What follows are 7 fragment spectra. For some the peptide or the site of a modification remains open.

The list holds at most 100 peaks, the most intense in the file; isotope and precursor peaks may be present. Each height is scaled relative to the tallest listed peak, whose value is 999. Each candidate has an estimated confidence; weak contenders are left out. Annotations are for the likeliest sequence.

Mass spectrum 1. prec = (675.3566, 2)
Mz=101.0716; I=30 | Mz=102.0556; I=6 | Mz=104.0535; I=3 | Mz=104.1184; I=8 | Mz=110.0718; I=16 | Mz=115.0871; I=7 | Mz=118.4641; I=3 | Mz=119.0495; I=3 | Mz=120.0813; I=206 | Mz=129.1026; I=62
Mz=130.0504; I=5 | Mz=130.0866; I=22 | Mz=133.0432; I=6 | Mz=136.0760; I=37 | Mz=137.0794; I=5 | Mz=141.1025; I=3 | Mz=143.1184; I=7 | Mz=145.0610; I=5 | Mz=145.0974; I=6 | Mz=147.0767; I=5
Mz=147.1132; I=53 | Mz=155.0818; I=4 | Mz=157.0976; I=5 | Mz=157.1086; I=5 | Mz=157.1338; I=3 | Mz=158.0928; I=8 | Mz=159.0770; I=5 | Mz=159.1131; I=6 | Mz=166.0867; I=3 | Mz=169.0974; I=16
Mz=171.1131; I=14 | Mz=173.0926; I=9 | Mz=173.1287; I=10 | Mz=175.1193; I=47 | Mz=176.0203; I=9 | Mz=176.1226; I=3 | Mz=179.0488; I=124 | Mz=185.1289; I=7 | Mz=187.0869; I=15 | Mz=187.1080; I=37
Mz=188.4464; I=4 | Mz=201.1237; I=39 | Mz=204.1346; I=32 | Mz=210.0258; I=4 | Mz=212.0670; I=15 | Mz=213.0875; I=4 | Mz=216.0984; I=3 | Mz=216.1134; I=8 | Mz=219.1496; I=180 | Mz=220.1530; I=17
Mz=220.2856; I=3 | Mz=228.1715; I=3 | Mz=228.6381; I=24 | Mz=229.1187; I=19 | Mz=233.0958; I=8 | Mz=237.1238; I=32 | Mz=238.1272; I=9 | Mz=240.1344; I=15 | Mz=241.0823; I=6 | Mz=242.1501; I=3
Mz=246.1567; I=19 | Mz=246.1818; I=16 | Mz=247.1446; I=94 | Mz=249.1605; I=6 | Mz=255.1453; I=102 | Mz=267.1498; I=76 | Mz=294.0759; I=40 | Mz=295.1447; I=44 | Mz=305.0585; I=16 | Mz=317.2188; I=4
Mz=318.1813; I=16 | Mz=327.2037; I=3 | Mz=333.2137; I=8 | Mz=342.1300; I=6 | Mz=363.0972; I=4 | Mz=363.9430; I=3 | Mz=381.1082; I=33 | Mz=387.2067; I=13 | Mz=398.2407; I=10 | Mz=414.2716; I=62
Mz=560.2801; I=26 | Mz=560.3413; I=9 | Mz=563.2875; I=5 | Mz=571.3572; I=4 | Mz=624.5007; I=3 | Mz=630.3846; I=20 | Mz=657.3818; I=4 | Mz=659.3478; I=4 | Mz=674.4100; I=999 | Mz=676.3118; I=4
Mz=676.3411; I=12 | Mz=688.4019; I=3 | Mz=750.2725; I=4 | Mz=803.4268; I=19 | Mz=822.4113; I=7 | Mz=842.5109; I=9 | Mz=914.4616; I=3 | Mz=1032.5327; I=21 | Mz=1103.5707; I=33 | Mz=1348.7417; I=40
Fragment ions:
| m/z | ion |
|---|---|
| 147.1132 | y1+ |
| 246.1818 | y2+ |
| 333.2137 | y3+ |
| 560.3413 | y5+ |
| 688.4019 | y6+ |
| 803.4268 | y7+ |
| 1032.5327 | y9+ |
| 1103.5707 | y10+ |
| 247.1446 | b2+ |
| 318.1813 | b3+ |
| 129.1026 | y1-H2O+ |
| 130.0866 | y1-NH3+ |
| 228.1715 | y2-H2O+ |
| 914.4616 | y8-NH3+ |
| 219.1496 | a2+ |
| 101.0716 | immonium Q |
| 120.0813 | immonium F |
| 220.1530 | a2+ 13C |
Assignment: FVATQDQNLSVK (99%)

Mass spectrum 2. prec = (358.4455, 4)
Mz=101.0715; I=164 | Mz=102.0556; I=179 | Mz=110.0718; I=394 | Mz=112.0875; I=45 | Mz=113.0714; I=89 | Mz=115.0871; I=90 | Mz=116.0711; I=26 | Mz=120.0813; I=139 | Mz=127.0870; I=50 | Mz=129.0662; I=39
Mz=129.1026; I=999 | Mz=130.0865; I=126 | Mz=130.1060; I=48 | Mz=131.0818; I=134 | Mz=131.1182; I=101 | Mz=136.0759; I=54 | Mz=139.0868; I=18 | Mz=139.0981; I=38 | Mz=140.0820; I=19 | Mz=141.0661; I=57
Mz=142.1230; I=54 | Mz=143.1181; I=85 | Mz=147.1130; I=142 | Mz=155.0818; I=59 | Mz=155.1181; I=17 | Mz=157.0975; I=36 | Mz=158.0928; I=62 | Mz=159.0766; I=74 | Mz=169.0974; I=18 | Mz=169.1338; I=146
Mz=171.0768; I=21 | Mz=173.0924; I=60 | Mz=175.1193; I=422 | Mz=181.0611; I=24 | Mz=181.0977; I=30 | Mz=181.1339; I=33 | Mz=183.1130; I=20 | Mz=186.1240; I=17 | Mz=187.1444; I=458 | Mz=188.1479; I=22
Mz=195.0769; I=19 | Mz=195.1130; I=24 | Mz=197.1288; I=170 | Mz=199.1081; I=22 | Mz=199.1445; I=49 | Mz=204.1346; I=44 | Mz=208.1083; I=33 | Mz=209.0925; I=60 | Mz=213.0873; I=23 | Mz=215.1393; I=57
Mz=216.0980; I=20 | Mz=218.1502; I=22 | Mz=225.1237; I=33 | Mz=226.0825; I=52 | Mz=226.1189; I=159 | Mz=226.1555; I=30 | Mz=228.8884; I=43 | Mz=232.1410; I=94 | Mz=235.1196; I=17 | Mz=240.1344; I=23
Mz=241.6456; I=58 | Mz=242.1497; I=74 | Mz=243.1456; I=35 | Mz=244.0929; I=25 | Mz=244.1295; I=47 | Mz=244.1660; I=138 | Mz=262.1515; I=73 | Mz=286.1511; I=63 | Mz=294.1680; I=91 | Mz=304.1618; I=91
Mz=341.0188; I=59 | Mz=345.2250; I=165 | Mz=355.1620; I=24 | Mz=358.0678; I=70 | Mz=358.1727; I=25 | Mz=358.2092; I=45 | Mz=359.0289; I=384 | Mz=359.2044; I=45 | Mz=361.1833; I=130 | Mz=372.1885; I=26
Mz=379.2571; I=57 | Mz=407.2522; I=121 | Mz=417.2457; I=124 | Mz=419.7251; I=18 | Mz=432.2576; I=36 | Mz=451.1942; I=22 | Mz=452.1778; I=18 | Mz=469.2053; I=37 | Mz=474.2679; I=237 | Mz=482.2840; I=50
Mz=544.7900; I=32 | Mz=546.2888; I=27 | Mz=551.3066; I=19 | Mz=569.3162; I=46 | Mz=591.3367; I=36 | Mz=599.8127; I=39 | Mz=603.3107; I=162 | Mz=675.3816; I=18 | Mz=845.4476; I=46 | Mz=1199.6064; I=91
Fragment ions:
| m/z | ion |
|---|---|
| 175.1193 | y1+ |
| 304.1618 | y2+ |
| 417.2457 | y3+ |
| 603.3107 | y4+ |
| 845.4476 | y6+ |
| 544.7900 | y8++ |
| 215.1393 | b2+ |
| 158.0928 | y1-NH3+ |
| 286.1511 | y2-H2O+ |
| 1199.6064 | y9-NH3+ |
| 599.8127 | y9-H2O++ |
| 197.1288 | b2-H2O+ |
| 187.1444 | a2+ |
| 358.1727 | internal DKN |
| 372.1885 | internal QDK |
| 101.0715 | immonium Q |
| 102.0556 | immonium E |
| 112.0875 | immonium R-NH3 |
| 188.1479 | a2+ 13C |
Assignment: TIQDKNKE[Carbamidomethyl]IER (35%) or TIQDKNKEIE[Carbamidomethyl]R (30%) or TIQDKNK[Carbamidomethyl]EIER (5%)

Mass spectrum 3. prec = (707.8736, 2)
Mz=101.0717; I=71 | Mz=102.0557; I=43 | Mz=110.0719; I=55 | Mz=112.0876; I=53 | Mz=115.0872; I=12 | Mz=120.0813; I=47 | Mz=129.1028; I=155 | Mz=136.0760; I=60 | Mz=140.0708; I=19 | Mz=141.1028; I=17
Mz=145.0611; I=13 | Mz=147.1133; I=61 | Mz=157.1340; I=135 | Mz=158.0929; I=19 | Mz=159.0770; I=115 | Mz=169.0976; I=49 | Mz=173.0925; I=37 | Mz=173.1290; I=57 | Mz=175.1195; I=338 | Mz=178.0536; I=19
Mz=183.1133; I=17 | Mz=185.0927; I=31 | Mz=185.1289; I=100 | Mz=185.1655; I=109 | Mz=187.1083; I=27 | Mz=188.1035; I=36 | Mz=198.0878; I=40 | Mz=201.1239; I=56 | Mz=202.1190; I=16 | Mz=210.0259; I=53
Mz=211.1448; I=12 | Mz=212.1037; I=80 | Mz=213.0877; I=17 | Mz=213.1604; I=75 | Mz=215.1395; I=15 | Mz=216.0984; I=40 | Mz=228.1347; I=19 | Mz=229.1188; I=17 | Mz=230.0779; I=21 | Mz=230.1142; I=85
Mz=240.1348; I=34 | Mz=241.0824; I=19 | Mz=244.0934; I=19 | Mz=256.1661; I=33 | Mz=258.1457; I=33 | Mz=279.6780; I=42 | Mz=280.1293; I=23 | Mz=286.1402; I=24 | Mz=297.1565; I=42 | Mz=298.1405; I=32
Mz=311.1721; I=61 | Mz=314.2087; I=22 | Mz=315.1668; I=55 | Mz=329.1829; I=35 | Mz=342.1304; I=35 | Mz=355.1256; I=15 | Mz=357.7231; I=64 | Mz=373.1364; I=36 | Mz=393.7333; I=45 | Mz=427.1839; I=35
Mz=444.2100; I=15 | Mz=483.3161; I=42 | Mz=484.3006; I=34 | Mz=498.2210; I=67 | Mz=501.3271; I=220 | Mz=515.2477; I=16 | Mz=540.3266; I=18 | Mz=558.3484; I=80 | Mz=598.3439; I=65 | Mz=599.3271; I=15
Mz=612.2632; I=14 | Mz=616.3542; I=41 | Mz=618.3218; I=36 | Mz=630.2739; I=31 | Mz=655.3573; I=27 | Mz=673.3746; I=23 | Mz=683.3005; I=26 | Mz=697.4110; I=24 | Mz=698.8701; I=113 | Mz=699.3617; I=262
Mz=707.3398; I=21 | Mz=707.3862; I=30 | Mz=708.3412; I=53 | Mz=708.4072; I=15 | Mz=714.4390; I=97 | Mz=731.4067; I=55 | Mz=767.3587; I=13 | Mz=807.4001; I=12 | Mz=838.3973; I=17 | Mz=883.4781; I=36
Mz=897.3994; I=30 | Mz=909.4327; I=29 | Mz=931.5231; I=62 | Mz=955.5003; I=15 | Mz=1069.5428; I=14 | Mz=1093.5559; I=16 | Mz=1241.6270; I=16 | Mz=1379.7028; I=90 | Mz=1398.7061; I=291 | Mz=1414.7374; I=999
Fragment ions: no ion series assigned
Assignment: none found

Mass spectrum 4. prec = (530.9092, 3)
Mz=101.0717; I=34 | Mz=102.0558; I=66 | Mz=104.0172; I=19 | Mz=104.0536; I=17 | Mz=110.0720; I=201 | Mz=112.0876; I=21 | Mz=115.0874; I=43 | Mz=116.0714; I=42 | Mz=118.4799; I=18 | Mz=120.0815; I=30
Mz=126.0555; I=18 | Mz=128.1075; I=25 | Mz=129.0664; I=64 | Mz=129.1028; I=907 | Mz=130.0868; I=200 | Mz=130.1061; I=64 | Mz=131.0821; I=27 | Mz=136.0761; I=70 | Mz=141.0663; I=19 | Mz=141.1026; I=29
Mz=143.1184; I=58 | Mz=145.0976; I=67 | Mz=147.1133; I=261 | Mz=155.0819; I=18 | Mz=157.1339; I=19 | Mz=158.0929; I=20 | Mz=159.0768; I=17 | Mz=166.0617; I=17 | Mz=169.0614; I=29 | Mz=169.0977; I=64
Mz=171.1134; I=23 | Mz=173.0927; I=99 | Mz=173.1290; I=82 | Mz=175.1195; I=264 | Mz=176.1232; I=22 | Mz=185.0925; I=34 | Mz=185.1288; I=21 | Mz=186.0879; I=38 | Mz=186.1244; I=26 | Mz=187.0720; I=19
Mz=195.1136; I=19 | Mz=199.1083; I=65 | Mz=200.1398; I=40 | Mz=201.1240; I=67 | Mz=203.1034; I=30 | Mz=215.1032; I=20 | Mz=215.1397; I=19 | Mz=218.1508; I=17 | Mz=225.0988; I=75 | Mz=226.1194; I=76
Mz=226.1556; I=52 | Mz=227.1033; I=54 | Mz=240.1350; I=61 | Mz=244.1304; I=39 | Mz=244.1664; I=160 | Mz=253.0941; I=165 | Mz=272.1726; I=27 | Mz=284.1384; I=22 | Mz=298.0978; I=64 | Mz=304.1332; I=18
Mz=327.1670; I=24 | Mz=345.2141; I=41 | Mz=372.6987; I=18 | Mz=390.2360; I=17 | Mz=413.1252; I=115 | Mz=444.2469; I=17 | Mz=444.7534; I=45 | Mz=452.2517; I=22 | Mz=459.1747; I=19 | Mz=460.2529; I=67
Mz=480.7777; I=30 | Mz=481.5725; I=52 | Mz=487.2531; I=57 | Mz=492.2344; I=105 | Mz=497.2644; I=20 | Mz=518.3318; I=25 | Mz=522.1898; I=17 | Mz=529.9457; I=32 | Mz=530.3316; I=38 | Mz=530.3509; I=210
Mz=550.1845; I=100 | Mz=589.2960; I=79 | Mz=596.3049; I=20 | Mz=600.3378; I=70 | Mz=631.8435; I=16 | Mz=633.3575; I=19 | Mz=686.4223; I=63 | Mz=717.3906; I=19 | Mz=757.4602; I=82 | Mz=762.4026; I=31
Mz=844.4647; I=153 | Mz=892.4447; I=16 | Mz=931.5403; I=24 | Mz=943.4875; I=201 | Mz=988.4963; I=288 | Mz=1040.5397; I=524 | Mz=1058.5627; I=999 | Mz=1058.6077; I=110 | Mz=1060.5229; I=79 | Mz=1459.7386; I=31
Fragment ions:
| m/z | ion |
|---|---|
| 175.1195 | y1+ |
| 460.2529 | y4+ |
| 589.2960 | y5+ |
| 717.3906 | y6+ |
| 943.4875 | y8+ |
| 1040.5397 | y9+ |
| 492.2344 | y12+++ |
| 253.0941 | b2+ |
| 413.1252 | b3+ |
| 550.1845 | b4+ |
| 158.0929 | y1-NH3+ |
| 225.0988 | a2+ |
| 522.1898 | a4+ |
| 452.2517 | internal PPEK |
| 102.0558 | immonium E |
| 110.0720 | immonium H |
| 112.0876 | immonium R-NH3 |
| 176.1232 | y1+ 13C |
Assignment: DHC[Carbamidomethyl]HPPEKEGLDR with an M+1 precursor (99%)

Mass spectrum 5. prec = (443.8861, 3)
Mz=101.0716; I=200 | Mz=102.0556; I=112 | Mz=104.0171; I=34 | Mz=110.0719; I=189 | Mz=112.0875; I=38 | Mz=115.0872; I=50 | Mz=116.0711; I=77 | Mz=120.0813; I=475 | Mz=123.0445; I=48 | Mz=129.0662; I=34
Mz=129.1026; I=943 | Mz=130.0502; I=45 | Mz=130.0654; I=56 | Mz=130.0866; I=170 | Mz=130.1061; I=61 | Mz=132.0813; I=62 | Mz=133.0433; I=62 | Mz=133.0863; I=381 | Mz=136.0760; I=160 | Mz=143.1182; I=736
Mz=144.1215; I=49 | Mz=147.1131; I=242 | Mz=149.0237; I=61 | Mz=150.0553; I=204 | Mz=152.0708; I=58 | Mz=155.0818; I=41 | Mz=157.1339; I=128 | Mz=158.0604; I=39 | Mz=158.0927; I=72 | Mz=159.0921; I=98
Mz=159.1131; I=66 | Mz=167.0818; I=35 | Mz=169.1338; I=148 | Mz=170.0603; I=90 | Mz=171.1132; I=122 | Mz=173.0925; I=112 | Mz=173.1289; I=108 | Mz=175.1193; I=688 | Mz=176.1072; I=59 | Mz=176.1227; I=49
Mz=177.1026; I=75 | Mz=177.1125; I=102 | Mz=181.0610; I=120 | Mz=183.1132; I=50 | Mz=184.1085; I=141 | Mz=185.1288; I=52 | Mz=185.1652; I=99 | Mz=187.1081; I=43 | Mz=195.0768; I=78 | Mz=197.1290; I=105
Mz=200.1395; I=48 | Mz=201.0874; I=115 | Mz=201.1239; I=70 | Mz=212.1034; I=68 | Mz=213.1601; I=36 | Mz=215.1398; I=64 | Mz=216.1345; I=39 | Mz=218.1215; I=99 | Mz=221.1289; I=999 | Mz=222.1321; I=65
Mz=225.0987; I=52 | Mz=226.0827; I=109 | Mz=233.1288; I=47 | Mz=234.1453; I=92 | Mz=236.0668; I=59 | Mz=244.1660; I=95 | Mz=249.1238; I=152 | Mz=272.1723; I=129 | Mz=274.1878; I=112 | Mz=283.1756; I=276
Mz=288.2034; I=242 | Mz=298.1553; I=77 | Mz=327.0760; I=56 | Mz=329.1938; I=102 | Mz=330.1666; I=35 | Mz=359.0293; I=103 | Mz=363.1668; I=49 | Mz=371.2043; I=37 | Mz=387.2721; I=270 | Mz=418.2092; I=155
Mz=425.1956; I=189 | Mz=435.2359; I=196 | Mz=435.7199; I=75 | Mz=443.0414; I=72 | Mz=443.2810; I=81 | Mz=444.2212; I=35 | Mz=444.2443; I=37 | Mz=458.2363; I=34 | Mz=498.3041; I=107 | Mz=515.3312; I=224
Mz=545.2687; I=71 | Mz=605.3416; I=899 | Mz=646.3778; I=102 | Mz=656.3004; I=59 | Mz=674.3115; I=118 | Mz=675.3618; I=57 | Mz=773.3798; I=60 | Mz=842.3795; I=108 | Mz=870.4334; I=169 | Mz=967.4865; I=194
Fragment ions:
| m/z | ion |
|---|---|
| 147.1131 | y1+ |
| 234.1453 | y2+ |
| 371.2043 | y3+ |
| 458.2363 | y4+ |
| 545.2687 | y5+ |
| 674.3115 | y6+ |
| 773.3798 | y7+ |
| 870.4334 | y8+ |
| 435.7199 | y8++ |
| 967.4865 | y9+ |
| 249.1238 | b2+ |
| 363.1668 | b3+ |
| 129.1026 | y1-H2O+ |
| 130.0866 | y1-NH3+ |
| 216.1345 | y2-H2O+ |
| 177.1026 | y3-H2O++ |
| 656.3004 | y6-H2O+ |
| 221.1289 | a2+ |
| 102.0556 | immonium E |
| 110.0719 | immonium H |
| 120.0813 | immonium F |
| 222.1321 | a2+ 13C |
Assignment: TFNPPVESSHSK (99%)

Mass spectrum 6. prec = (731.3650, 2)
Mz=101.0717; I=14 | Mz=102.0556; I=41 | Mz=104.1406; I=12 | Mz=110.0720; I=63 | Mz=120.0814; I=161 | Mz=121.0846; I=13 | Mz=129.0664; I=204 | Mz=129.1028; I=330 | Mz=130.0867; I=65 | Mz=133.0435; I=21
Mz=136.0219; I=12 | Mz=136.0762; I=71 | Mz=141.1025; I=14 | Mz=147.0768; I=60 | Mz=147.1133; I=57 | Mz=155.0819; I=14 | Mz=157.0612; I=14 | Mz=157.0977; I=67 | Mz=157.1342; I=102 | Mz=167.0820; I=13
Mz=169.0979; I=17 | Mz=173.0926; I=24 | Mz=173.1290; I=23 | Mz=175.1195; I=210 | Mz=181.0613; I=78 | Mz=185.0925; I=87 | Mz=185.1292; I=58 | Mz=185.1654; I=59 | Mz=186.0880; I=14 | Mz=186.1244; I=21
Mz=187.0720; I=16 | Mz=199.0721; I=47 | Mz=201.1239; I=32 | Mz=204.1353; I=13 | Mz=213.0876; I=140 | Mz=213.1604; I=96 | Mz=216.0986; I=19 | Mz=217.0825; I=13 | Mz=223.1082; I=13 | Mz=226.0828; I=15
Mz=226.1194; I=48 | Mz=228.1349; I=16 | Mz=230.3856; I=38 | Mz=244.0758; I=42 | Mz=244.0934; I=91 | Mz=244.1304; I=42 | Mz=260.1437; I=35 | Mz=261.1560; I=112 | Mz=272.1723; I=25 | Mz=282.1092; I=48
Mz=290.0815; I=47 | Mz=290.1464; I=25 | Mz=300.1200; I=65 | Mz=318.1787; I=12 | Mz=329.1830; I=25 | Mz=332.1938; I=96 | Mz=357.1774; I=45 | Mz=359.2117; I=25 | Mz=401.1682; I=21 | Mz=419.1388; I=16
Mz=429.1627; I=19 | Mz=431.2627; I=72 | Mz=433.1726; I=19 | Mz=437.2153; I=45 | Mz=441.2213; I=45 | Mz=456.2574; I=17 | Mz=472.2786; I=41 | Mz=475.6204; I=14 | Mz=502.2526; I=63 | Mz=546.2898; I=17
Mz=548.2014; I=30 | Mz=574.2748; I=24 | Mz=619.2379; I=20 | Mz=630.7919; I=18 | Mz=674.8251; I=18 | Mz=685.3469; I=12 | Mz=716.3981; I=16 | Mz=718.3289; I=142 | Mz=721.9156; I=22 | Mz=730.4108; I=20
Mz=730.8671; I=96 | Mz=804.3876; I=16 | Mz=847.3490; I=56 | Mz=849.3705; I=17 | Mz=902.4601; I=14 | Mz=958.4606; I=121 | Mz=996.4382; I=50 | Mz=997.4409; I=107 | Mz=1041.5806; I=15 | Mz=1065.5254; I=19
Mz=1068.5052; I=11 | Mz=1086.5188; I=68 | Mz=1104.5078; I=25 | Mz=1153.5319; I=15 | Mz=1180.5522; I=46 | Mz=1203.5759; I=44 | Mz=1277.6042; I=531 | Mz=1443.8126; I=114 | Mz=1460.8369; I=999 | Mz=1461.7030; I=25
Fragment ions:
| m/z | ion |
|---|---|
| 147.1133 | y1+ |
| 261.1560 | y2+ |
| 332.1938 | y3+ |
| 431.2627 | y4+ |
| 546.2898 | y5+ |
| 902.4601 | y8+ |
| 1065.5254 | y9+ |
| 1180.5522 | y10+ |
| 1277.6042 | y11+ |
| 674.8251 | y12++ |
| 185.1292 | b2+ |
| 129.1028 | y1-H2O+ |
| 130.0867 | y1-NH3+ |
| 244.1304 | y2-NH3+ |
| 630.7919 | y11-NH3++ |
| 157.1342 | a2+ |
| 357.1774 | internal D[Carbamidomethyl]AL |
| 548.2014 | internal PDYD[Carbamidomethyl] |
| 619.2379 | internal PDYD[Carbamidomethyl]A |
| 136.0762 | immonium Y |
Assignment: LAPDYD[Carbamidomethyl]ALDVANK (40%) or LAPDYDALD[Carbamidomethyl]VANK (25%)

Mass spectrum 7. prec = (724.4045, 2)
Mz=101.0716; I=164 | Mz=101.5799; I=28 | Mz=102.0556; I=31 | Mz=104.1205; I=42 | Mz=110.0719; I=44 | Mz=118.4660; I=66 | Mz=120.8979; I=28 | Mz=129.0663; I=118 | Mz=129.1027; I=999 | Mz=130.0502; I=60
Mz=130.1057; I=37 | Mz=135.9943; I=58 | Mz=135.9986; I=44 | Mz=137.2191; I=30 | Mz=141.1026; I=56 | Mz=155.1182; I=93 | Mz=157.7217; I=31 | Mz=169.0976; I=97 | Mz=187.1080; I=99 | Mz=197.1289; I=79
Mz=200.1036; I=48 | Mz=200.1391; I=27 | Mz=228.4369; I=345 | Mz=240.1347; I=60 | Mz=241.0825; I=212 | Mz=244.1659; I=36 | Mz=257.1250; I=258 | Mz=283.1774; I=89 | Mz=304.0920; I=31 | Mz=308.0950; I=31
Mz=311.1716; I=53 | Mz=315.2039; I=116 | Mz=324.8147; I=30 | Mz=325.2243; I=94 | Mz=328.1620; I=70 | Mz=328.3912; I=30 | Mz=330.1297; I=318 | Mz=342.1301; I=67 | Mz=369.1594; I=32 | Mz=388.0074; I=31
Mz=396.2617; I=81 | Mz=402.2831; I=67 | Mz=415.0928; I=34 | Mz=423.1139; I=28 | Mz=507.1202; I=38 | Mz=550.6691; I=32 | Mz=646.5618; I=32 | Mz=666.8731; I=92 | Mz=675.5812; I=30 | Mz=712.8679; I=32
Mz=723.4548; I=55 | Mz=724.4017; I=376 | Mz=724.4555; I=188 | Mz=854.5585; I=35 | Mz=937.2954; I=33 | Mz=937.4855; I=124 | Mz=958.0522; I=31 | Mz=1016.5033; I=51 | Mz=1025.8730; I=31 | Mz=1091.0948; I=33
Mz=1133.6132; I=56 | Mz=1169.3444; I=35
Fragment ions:
| m/z | ion |
|---|---|
| 187.1080 | y2+ |
| 315.2039 | y3+ |
| 129.0663 | b2+ |
| 257.1250 | b3+ |
| 328.1620 | b4+ |
| 937.4855 | b10+ |
| 1133.6132 | b12+ |
| 666.8731 | b14++ |
| 169.0976 | y2-H2O+ |
| 396.2617 | y4-H2O+ |
| 101.0716 | a2+ |
| 724.4017 | parent++ |
| 325.2243 | internal PVK |
Assignment: GAQAPK[Carbamidomethyl]GAQAPVKAP (65%)

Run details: Taxonomy: Mus musculus. Cleavage enzyme: trypsin. Source instrument: Q Exactive HF. The peak lists were processed by MaxQuant, which moves fragments of known charge to their 1+ m/z.